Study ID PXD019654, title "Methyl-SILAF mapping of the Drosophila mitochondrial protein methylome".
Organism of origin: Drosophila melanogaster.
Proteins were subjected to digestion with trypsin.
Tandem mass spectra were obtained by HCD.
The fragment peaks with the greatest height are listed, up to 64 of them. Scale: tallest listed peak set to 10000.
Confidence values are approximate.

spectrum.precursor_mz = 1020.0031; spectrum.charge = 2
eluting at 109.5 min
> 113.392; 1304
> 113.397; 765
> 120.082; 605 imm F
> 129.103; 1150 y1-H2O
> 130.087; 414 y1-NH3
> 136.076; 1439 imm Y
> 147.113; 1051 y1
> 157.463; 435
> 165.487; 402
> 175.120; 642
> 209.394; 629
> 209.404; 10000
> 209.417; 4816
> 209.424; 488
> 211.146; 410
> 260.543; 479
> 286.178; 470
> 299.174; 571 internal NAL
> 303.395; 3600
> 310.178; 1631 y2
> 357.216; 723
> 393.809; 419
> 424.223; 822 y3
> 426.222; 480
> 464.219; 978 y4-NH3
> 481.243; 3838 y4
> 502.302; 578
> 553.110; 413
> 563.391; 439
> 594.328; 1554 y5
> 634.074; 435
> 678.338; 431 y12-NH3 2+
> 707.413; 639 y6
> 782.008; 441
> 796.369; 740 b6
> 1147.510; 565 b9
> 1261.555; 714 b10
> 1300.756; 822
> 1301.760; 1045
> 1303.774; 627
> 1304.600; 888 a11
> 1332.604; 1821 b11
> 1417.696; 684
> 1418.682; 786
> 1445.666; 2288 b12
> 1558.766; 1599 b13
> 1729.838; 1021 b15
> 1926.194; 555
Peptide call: SFFREEYSTNALIGNYK
P(correct): 0.99
Calculated monoisotopic mass: 2037.9796 Da | Precursor mass error: +5.9 ppm | Intensity explained: 43% | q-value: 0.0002 | Protein match: 3-hydroxyisobutyryl-CoA hydrolase, mitochondrial (Hibch, Q86BP1) | Residues whose order the peaks leave open: S1-E6, Y7-T9